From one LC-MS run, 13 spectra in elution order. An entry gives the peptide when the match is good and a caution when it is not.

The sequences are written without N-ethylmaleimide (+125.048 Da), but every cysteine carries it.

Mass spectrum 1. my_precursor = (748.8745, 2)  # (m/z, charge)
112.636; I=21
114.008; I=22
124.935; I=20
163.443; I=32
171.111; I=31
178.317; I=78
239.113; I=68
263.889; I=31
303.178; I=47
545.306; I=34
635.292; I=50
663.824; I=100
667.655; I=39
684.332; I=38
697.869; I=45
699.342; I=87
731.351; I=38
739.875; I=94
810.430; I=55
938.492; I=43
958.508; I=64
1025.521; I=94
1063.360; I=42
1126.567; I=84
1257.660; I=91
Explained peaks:
y2 +QR: 303.178
y4 +LE: 545.306
y6 +QH: 810.430
y7 +Q: 938.492
y8 +S: 1025.521
y9 +T: 1126.567
y11²⁺ +AE: 663.824
y12²⁺ +A: 699.342
b2 +VA: 171.111
precursor-H2O²⁺: 739.875
Proposed peptide: VAAETSQQHLEQR
Match probability: 99%
Modified residues: none
Elemental formula: C61H101N21O23
Mass error: -2.3 ppm
Cleavage: one end was not made by the enzyme

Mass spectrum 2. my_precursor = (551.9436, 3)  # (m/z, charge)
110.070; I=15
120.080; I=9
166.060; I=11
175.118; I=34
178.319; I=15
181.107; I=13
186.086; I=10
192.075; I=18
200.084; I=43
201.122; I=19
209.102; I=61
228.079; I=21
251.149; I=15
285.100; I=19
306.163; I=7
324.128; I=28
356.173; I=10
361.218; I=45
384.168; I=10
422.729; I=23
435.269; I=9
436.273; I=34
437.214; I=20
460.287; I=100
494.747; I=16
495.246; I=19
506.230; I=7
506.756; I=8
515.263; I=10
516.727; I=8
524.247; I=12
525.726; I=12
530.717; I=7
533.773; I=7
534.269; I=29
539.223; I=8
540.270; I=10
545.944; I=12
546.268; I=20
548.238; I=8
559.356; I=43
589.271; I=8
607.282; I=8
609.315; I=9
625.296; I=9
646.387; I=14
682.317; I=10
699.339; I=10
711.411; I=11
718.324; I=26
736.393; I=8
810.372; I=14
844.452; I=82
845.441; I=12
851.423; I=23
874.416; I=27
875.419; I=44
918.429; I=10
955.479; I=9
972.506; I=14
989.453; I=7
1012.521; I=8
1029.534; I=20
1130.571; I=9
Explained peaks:
y1 +R: 175.118
y3 +SV: 361.218
y4 +V: 460.287
y5 +V: 559.356
y6 +S: 646.387
y8 +DT[Dehydrated]: 844.452
y8²⁺: 422.729
y9 +Q: 972.506
y10 +G: 1029.534
y10²⁺: 515.263
y11 +T: 1130.571
y12²⁺ +S: 609.315
b2 +AH: 209.102
b3 +D: 324.128
b4 +L: 437.214
b5 +S: 524.247
b6 +T: 625.296
b7 +G: 682.317
b8 +Q: 810.372
b11²⁺ +DT[Dehydrated]S: 548.238
y7-H2O: 711.411
y9-NH3: 955.479
y10-NH3: 1012.521
y10-NH3²⁺: 506.756
b5-H2O: 506.230
b6-H2O: 607.282
b11-H2O²⁺: 539.223
b12-NH3²⁺: 589.271
a2: 181.107
precursor-H2O³⁺: 545.944
precursor-NH3³⁺: 546.268
GQ internal: 186.086
LS internal: 201.122
imm H: 110.070
Proposed peptide: AHDLSTGQDT[Dehydrated]SVVSVR
Match probability: 75%
Alternatives: AHDLSTGQD[Dehydrated]TSVVSVR - 15%
Same sequence; the site is what is uncertain.

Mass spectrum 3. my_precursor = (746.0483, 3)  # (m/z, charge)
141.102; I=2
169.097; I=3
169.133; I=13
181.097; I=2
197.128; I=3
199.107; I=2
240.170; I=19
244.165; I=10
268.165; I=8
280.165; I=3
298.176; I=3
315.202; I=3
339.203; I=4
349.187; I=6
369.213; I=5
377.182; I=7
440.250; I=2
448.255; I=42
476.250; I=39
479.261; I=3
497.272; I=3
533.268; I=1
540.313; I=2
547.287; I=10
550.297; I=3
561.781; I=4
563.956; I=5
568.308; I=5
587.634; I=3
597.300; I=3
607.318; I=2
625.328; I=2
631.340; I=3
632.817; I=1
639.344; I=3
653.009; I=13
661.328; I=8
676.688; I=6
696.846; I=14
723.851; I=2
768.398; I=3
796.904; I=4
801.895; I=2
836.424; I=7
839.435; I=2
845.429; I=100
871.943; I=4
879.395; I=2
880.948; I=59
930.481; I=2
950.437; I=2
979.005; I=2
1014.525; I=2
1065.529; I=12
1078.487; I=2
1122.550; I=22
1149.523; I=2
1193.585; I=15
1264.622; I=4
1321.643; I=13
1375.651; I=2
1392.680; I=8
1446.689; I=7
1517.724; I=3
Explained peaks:
y2 +PK: 244.165
y3 +A: 315.202
y7: 631.340
y8 +H: 768.398
y9 +A: 839.435
y11 +PE: 1065.529
y11²⁺: 533.268
y12 +G: 1122.550
y12²⁺: 561.781
y13 +A: 1193.585
y13²⁺: 597.300
y14 +A: 1264.622
y14²⁺: 632.817
y15 +G: 1321.643
y15²⁺: 661.328
y16 +A: 1392.680
y16²⁺: 696.846
y18²⁺ +TV: 796.904
y19²⁺ +P: 845.429
y20²⁺ +A: 880.948
y21²⁺ +V: 930.481
y22²⁺ +P: 979.005
y22³⁺: 653.009
y23²⁺ +A: 1014.525
y23³⁺: 676.688
b4: 377.182
b5 +V: 476.250
b6 +A: 547.287
y3-NH3: 298.176
y4-NH3: 369.213
y5-NH3: 440.250
y16-NH3: 1375.651
y19-H2O²⁺: 836.424
y20-H2O²⁺: 871.943
a2: 181.097
a4: 349.187
a5: 448.255
PA-CO internal: 141.102
PA internal: 169.097
PV-CO internal: 169.133
PV internal: 197.128
PT internal: 199.107
APV internal: 268.165
APVA internal: 339.203
PTVAGA internal: 497.272
Proposed peptide: [Glu->pyro-Glu]-EPAPVAPTVAGAAGPEAHSSAAAPK
Match probability: 75%
Alternatives: another sequence or form - 25%

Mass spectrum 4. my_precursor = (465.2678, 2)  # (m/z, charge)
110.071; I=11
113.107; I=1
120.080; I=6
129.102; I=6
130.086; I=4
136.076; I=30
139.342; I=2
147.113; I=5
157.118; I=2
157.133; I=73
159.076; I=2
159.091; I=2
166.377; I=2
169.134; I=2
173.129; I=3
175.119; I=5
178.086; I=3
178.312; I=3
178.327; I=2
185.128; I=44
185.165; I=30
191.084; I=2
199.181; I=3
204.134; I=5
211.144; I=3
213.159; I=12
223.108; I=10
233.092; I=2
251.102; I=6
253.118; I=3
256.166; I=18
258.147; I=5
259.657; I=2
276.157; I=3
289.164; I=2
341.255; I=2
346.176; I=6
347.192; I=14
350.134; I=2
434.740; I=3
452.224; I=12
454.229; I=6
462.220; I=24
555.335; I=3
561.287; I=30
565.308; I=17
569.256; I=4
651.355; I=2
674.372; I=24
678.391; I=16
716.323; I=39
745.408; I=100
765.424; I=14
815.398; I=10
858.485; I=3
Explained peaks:
y1 +K: 147.113
y2 +E: 276.157
y3 +A: 347.192
y4 +N[Deamidated]: 462.220
y5 +V: 561.287
y6 +L: 674.372
y7 +A: 745.408
y8 +L: 858.485
b2 +AL: 185.128
b3 +A: 256.166
y1-H2O: 129.102
y1-NH3: 130.086
y2-H2O: 258.147
a2: 157.133
LV-CO internal: 185.165
LV internal: 213.159
Proposed peptide: ALALVN[Deamidated]AEK
Match probability: 99%
Modified residues: deamidation on N6
Elemental formula: C41H72N10O14
Mass error: -2.0 ppm

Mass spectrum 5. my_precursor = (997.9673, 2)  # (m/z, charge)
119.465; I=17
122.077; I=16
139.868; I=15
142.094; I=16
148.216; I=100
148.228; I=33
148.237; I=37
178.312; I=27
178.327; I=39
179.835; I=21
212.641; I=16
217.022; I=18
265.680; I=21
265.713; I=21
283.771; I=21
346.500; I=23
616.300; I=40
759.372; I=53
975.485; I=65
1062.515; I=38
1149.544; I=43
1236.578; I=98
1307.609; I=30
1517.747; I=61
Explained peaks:
y5: 616.300
y8 +PYV: 975.485
y9 +S: 1062.515
y10 +S: 1149.544
y11 +S: 1236.578
y12 +A: 1307.609
y14 +PL: 1517.747
y14²⁺: 759.372
Proposed peptide: SSTSDPLASSSPYVTDQPR
Match probability: 90%
Modified residues: none
Elemental formula: C83H131N23O34
Mass error: -1.4 ppm
Cleavage: one end was not made by the enzyme

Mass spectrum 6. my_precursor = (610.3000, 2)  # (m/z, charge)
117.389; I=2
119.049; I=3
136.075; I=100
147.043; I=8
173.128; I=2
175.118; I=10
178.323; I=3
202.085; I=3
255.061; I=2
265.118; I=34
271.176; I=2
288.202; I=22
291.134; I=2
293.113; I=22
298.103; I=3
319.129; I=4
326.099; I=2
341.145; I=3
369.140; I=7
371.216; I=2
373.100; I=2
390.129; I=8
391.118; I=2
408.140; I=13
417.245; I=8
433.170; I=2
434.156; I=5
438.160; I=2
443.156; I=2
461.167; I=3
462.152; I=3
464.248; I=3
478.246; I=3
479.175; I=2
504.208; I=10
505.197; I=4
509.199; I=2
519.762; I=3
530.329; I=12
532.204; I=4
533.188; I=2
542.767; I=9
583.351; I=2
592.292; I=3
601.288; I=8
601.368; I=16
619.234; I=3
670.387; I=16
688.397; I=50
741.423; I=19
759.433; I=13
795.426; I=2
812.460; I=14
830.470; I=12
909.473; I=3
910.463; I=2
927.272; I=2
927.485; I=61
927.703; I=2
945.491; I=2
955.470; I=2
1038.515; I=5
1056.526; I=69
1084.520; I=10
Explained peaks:
y1 +R: 175.118
y2 +I: 288.202
y3 +E: 417.245
y4 +L: 530.329
y5 +A: 601.368
y6 +S[Dehydrated]: 670.387
y7 +A: 741.423
y7²⁺: 371.216
y8 +A: 812.460
y9 +D: 927.485
y9²⁺: 464.248
y10 +E: 1056.526
b2 +YE: 293.113
b3 +D: 408.140
b4 +A: 479.175
b6 +AS[Dehydrated]: 619.234
y2-NH3: 271.176
y5-H2O: 583.351
y9-H2O: 909.473
y9-NH3: 910.463
y10-H2O: 1038.515
y10-H2O²⁺: 519.762
b3-H2O: 390.129
b4-H2O: 461.167
b5-H2O: 532.204
a2: 265.118
imm Y: 136.075
Proposed peptide: YEDAAS[Dehydrated]ALEIR
Match probability: 75%
Alternatives: another sequence or form - 25%

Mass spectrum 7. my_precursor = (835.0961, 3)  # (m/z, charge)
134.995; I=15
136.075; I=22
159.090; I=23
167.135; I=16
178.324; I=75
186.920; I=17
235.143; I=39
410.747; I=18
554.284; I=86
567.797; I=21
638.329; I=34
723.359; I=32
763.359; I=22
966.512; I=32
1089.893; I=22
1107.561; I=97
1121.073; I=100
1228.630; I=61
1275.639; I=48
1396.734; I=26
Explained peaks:
y7: 723.359
y11: 1107.561
y11²⁺: 554.284
y13 +PA: 1275.639
y13²⁺: 638.329
y23²⁺: 1121.073
b12: 1228.630
a2: 235.143
imm Y: 136.075
Proposed peptide: YVPVRPVN[Deamidated]SGSAPAPSSLSSVTSSR
Match probability: 50%
Alternatives: another sequence or form - 50%

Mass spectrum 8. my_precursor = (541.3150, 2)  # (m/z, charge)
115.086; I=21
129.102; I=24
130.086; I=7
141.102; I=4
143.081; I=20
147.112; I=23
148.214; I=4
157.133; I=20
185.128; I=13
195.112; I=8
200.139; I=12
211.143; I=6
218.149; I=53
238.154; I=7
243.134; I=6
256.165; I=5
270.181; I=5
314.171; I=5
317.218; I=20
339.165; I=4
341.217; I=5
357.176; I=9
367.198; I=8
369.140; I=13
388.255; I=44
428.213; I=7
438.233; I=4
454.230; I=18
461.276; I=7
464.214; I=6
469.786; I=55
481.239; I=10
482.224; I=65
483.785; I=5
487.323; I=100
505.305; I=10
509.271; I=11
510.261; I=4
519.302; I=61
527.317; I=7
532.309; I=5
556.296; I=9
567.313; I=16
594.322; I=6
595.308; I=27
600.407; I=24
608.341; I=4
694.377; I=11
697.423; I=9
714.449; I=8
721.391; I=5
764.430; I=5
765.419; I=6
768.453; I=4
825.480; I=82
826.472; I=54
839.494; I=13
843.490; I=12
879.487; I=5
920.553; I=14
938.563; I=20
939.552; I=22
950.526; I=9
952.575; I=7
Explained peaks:
y1 +K: 147.112
y2 +A: 218.149
y3 +V: 317.218
y4 +A: 388.255
y5 +V: 487.323
y6 +L: 600.407
y7 +N[Ammonia-loss]: 697.423
y8 +E: 826.472
y9 +L: 939.552
b2 +AA: 143.081
b3 +L: 256.165
b5 +EN[Ammonia-loss]: 482.224
b6 +L: 595.308
b7 +V: 694.377
b8 +A: 765.419
y1-H2O: 129.102
y1-NH3: 130.086
y2-H2O: 200.139
y9-H2O²⁺: 461.276
b3-H2O: 238.154
b4-H2O: 367.198
b5-H2O: 464.214
a2: 115.086
a5: 454.230
a6: 567.313
precursor-H2O²⁺: 532.309
AL-CO internal: 157.133
AL internal: 185.128
LE internal: 243.134
VAV internal: 270.181
ALE internal: 314.171
VAVA internal: 341.217
Proposed peptide: AALEN[Ammonia-loss]LVAVAK
Match probability: 70%
Alternatives: another sequence or form - 30%

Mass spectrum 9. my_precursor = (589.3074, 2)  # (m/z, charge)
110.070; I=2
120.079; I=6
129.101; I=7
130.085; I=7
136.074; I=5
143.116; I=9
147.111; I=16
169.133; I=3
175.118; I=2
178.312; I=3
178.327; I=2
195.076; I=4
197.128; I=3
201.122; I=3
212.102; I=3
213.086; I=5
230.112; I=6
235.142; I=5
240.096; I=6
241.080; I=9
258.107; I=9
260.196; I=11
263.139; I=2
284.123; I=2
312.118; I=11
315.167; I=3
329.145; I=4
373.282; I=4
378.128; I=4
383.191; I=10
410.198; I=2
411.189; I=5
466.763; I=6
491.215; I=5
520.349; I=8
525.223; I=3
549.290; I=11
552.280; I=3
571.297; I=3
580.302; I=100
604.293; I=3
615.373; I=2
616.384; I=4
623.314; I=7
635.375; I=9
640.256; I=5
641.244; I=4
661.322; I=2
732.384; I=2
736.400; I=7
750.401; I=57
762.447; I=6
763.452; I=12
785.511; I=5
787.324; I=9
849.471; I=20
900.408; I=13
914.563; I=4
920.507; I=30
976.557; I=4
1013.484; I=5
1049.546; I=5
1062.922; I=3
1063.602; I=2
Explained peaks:
y1 +K: 147.111
y2 +I: 260.196
y3 +L: 373.282
y4 +F: 520.349
y5 +D: 635.375
y6 +D: 750.401
y7 +V: 849.471
y8 +A: 920.507
y9 +E: 1049.546
b2 +QE: 258.107
b3 +A: 329.145
y1-H2O: 129.101
y1-NH3: 130.085
y6-H2O: 732.384
b2-H2O: 240.096
b2-NH3: 241.080
b3-NH3: 312.118
b4-H2O: 410.198
b4-NH3: 411.189
b6-H2O: 640.256
b6-NH3: 641.244
b7-H2O: 787.324
b8-H2O: 900.408
b9-H2O: 1013.484
a2: 230.112
precursor-H2O²⁺: 580.302
DDF internal: 378.128
DDFL internal: 491.215
imm F: 120.079
Proposed peptide: QEAVDDFLIK
Match probability: 99%
Modified residues: none
Elemental formula: C53H84N12O18
Mass error: -2.0 ppm
Cleavage: one end was not made by the enzyme

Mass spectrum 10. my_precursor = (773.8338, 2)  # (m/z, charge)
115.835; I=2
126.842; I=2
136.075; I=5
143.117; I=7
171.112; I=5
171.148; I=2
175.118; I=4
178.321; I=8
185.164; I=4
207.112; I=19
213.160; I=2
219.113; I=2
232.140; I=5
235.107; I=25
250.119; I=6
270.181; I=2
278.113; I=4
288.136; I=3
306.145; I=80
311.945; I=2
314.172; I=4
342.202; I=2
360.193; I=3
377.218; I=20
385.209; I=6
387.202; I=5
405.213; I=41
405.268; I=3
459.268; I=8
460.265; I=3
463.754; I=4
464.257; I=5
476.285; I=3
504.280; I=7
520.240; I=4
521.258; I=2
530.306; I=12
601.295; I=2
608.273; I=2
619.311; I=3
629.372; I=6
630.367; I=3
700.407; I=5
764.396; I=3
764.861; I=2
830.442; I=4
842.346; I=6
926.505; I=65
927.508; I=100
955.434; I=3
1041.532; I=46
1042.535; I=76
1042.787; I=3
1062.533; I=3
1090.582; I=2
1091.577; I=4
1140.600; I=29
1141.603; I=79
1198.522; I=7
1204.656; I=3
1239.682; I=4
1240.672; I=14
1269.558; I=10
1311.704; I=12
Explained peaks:
y1 +R: 175.118
y5: 842.346
y6 +I: 955.434
y8 +DQ: 1198.522
y9 +A: 1269.558
b2 +NY: 278.113
a2: 250.119
imm Y: 136.075
Proposed peptide: NYADQIEYFCR
Match probability: 30%
Alternatives: another sequence or form - 70%

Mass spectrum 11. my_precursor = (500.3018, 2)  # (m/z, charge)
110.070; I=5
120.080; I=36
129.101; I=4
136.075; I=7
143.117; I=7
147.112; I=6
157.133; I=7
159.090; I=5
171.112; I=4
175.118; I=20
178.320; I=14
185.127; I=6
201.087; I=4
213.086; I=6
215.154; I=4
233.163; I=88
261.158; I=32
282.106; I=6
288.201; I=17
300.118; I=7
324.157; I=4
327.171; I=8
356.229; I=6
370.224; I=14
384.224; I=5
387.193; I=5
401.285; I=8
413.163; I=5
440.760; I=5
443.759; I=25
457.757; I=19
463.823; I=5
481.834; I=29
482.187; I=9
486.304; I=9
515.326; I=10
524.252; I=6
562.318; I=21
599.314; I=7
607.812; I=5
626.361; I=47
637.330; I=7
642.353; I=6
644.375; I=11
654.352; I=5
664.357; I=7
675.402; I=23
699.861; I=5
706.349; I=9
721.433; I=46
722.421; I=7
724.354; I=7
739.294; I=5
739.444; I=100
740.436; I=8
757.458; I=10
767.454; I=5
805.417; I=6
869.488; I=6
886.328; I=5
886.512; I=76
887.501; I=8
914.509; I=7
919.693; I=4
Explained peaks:
y1 +R: 175.118
y2 +I: 288.201
y3 +I: 401.285
y4 +N: 515.326
y5 +E[Dehydrated]: 626.361
y6 +L: 739.444
y6²⁺: 370.224
y7 +F: 886.512
y7²⁺: 443.759
b2 +IF: 261.158
b5 +LE[Dehydrated]N: 599.314
y6-H2O: 721.433
y6-NH3: 722.421
y7-NH3: 869.488
b3-H2O: 356.229
a2: 233.163
imm F: 120.080
Proposed peptide: IFLE[Dehydrated]NIIR
Match probability: 90%
Modified residues: dehydration on E4
Elemental formula: C48H78N12O11
Mass error: -2.3 ppm

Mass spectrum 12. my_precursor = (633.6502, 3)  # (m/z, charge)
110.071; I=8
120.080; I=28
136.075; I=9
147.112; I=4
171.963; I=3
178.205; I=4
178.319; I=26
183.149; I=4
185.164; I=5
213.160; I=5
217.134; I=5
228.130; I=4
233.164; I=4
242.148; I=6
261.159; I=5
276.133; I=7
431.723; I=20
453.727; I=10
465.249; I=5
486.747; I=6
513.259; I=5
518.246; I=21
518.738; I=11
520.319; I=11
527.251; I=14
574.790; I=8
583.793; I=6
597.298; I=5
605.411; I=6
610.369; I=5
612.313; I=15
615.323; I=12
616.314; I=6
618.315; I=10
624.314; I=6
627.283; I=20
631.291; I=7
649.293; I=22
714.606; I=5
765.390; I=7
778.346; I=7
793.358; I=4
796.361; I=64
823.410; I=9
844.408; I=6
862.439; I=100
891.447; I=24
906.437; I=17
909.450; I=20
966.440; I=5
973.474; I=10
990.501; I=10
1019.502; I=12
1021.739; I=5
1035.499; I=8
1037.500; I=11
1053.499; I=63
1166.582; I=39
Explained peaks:
y5: 618.315
y6 +F: 765.390
y7 +P: 862.439
y7²⁺: 431.723
y8 +Q: 990.501
b6: 649.293
b7 +F: 796.361
b8 +I: 909.450
b9 +Q: 1037.500
y8-NH3: 973.474
y8-H2O²⁺: 486.747
b6-H2O: 631.291
b7-H2O: 778.346
b8-H2O: 891.447
b9-H2O: 1019.502
IF-CO internal: 233.164
IQ internal: 242.148
IF internal: 261.159
imm H: 110.071
imm F: 120.080
Proposed peptide: HPADDIFIQPFNTDRI
Match probability: 90%
Modified residues: none
Elemental formula: C86H127N23O26
Mass error: -1.8 ppm
Cleavage: one end was not made by the enzyme

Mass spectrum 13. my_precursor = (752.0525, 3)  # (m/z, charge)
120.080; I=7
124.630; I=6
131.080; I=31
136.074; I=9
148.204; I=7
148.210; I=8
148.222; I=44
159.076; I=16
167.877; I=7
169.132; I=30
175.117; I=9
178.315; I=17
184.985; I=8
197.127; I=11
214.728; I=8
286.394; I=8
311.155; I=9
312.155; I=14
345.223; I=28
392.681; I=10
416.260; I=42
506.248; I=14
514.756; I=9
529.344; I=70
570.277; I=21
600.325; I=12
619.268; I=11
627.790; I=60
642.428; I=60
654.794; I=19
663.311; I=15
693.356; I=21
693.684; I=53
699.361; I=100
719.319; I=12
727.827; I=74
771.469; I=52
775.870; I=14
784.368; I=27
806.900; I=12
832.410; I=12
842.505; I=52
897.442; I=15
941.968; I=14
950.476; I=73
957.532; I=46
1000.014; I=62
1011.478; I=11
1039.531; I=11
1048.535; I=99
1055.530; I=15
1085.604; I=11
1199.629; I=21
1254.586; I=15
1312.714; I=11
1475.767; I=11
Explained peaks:
y1 +R: 175.117
y3 +GL: 345.223
y4 +A: 416.260
y5 +L: 529.344
y6 +I: 642.428
y7 +E: 771.469
y8 +A: 842.505
y9 +D: 957.532
y11 +NQ: 1199.629
y11²⁺: 600.325
y12 +L: 1312.714
y13 +Y: 1475.767
y17²⁺: 950.476
y18²⁺ +V: 1000.014
y19²⁺ +P: 1048.535
y19³⁺: 699.361
b2 +SA: 159.076
y17-NH3²⁺: 941.968
y19-H2O²⁺: 1039.531
a2: 131.080
PV-CO internal: 169.132
PV internal: 197.127
PVD internal: 312.155
imm Y: 136.074
Proposed peptide: SAPVDATHYLNQDAEILAGLR
Match probability: 99%
Modified residues: none
Elemental formula: C98H156N28O33
Mass error: -1.5 ppm
Cleavage: one end was not made by the enzyme

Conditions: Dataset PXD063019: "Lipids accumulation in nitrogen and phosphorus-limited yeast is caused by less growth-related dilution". The study's record names Yarrowia lipolytica and Rhodotorula toruloides. Experimental condition: strain: IFO0880; material: cells; method: label-free data-dependent acquisition, Orbitrap Fusion Lumos. Digestion protease: trypsin. Which fragmentation method? HCD.